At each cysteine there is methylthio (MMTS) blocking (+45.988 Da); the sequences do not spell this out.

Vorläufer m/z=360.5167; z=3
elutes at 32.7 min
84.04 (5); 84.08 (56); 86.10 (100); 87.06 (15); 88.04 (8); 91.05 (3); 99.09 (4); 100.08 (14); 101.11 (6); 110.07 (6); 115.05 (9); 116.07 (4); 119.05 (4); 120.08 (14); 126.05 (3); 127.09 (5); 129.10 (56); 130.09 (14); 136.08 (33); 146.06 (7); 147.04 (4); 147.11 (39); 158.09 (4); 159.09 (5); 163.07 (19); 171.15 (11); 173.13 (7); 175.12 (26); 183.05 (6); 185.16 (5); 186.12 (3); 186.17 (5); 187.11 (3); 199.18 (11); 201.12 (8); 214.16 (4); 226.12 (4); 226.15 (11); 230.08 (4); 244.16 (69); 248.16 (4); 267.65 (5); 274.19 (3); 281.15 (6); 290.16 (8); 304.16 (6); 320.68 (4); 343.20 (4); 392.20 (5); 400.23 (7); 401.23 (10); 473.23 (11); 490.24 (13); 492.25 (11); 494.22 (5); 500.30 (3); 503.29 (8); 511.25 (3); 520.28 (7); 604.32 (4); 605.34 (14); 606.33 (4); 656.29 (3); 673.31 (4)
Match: YKDSINDPK
Reliability: 0.95
Could also be: none
Mods: none; Formula: C47H74N12O17; Calculated mass: 1078.5295 Da; Precursor mass error: -1.1 ppm; Bonds covered: 4 of 8; Protein match: Sterol O-acyltransferase 2 (ARE2, P53629); Protein's organism: Saccharomyces cerevisiae; Measured neutral mass: 1078.528 Da
Fragment ions:
84.04 (5) [unknown]; 84.08 (56) [imm. K-NH3]; 86.10 (100) [imm. L/I]; 87.06 (15) [imm. N]; 88.04 (8) [imm. D]; 91.05 (3) [unknown]; 99.09 (4) [unknown]; 100.08 (14) [unknown]; 101.11 (6) [imm. K]; 110.07 (6) [unknown]; 115.05 (9) [unknown]; 116.07 (4) [unknown]; 119.05 (4) [unknown]; 120.08 (14) [unknown]; 126.05 (3) [unknown]; 127.09 (5) [unknown]; 129.10 (56) [y1-H2O]; 130.09 (14) [y1-NH3]; 136.08 (33) [imm. Y]; 146.06 (7) [unknown]; 147.04 (4) [unknown]; 147.11 (39) [y1]; 158.09 (4) [unknown]; 159.09 (5) [unknown]; 163.07 (19) [unknown]; 171.15 (11) [unknown]; 173.13 (7) [unknown]; 175.12 (26) [unknown]; 183.05 (6) [unknown]; 185.16 (5) [unknown]; 186.12 (3) [unknown]; 186.17 (5) [unknown]; 187.11 (3) [unknown]; 199.18 (11) [unknown]; 201.12 (8) [unknown]; 214.16 (4) [unknown]; 226.12 (4) [unknown]; 226.15 (11) [y2-H2O]; 230.08 (4) [unknown]; 244.16 (69) [y2]; 248.16 (4) [unknown]; 267.65 (5) [unknown]; 274.19 (3) [unknown]; 281.15 (6) [unknown]; 290.16 (8) [unknown]; 304.16 (6) [b5++]; 320.68 (4) [unknown]; 343.20 (4) [unknown]; 392.20 (5) [unknown]; 400.23 (7) [unknown]; 401.23 (10) [unknown]; 473.23 (11) [y4]; 490.24 (13) [unknown]; 492.25 (11) [unknown]; 494.22 (5) [b4]; 500.30 (3) [unknown]; 503.29 (8) [unknown]; 511.25 (3) [unknown]; 520.28 (7) [unknown]; 604.32 (4) [unknown]; 605.34 (14) [unknown]; 606.33 (4) [unknown]; 656.29 (3) [unknown]; 673.31 (4) [unknown]

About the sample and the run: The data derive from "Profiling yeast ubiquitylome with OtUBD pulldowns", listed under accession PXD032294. Organism: Saccharomyces cerevisiae. Sample details: material: whole cell lysate, affinity pulldown eluate; medium: YPD; time: mid-exponential phase. The digestion used trypsin. Mass spectrometer: Q Exactive.